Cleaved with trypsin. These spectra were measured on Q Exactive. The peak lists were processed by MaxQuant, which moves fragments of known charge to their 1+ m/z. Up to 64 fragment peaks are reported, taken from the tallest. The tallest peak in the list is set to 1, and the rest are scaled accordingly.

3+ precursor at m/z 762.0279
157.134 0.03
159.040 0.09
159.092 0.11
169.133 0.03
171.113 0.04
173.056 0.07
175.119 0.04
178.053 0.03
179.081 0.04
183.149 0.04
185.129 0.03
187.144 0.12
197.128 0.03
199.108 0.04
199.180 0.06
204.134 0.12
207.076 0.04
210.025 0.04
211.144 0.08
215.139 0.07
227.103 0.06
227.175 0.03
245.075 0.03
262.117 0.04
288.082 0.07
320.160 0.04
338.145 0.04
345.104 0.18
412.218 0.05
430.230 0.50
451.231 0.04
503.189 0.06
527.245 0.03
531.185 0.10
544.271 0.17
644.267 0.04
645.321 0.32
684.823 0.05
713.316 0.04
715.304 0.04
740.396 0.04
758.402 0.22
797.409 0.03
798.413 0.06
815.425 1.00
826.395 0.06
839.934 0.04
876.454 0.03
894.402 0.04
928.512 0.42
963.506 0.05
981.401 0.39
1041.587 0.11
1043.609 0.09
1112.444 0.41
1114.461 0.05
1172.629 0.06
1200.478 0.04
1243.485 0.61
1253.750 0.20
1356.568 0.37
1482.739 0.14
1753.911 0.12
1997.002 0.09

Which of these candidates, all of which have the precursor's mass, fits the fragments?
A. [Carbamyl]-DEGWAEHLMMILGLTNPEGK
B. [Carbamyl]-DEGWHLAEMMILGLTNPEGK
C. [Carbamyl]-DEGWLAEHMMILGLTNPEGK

C
Matched b and y ions: 19 for A, 19 for B and 21 for C.

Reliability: strong, 90%
Interpreted peaks:
815.425,y8
1243.485,b10
430.230,y4
928.512,y9
1112.444,b9
981.401,b8
1356.568,b11
645.321,y6
758.402,y7
345.104,b3
544.271,y5
187.144,int(LT-CO)
204.134,y2
1753.911,y16
159.092,imm(W)
1041.587,y10
531.185,b4
159.040,b1
1997.002,y18
288.082,b2
215.139,int(LT)
503.189,a4
1172.629,y11
199.180,int(IL-CO)
227.103,int(PE)
412.218,y4-H2O
171.113,int(LG)
715.304,b6
451.231,int(LAEH)
644.267,b5
338.145,int(AEH)
199.108,int(PE-CO)
740.396,y7-H2O
185.129,int(LA)
157.134,int(LA-CO)
797.409,y8-H2O
527.245,y5-NH3
227.175,int(IL)
197.128,int(LT-H2O)